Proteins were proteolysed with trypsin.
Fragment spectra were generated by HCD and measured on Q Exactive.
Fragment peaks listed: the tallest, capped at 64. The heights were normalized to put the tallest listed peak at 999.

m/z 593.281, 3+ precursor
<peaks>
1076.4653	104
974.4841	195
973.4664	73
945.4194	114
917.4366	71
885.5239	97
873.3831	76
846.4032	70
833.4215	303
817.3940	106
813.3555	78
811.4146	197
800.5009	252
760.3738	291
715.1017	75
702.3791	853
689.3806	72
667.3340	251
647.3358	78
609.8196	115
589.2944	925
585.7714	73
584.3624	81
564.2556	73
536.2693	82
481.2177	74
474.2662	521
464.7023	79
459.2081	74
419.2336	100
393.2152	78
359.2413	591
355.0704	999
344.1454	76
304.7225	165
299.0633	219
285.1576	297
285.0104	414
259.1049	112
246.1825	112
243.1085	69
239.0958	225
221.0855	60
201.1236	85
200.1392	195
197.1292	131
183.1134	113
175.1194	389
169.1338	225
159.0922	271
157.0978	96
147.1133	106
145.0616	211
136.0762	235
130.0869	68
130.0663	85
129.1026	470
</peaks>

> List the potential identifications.
#1 SGNWDRQTMIDDIAR [99%]

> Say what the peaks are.
145.0616 = b2; 159.0922 = immonium W; 175.1194 = y1; 259.1049 = b3; 344.1454 = IDD internal; 359.2413 = y3; 464.7023 = b8-NH3^2+; 474.2662 = y4; 589.2944 = y5; 609.8196 = y10^2+; 667.3340 = y11^2+; 702.3791 = y6; 760.3738 = y12^2+; 817.3940 = y13^2+; 833.4215 = y7; 917.4366 = y8-NH3; 945.4194 = b8; 1076.4653 = b9

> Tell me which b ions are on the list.
b2, b3, b8 and b9.

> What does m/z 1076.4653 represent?
That's b9 at m/z 1076.4653, in other words the first 9 residues (SGNWDRQTM), charge 1+.

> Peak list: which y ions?
y1, y3, y4, y5, y6, y7, y10, y11, y12 and y13.